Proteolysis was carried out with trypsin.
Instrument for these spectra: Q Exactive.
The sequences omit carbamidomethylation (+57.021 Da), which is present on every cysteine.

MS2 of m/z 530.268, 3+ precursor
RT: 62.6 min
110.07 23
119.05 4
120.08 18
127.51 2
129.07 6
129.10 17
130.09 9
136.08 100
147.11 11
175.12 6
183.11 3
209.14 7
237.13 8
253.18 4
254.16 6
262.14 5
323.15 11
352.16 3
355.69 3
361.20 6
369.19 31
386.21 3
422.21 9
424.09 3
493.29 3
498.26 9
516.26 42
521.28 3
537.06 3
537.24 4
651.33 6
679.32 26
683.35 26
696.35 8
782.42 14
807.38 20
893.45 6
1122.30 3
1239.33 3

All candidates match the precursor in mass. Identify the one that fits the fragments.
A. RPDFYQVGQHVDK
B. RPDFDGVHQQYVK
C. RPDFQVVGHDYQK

RPDFYQVGQHVDK (A).

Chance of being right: 99%
Matched peaks: 147.11 y1, 262.14 y2, 361.20 y3, 498.26 y4, 683.35 y6, 782.42 y7, 254.16 b2, 369.19 b3, 516.26 b4, 679.32 b5, 807.38 b6, 129.10 y1-H2O, 130.09 y1-NH3, 893.45 y8-NH3, 237.13 b2-NH3, 352.16 b3-NH3, 651.33 a5, 323.15 GQH internal, 422.21 VGQH internal, 110.07 immonium H, 120.08 immonium F, 136.08 immonium Y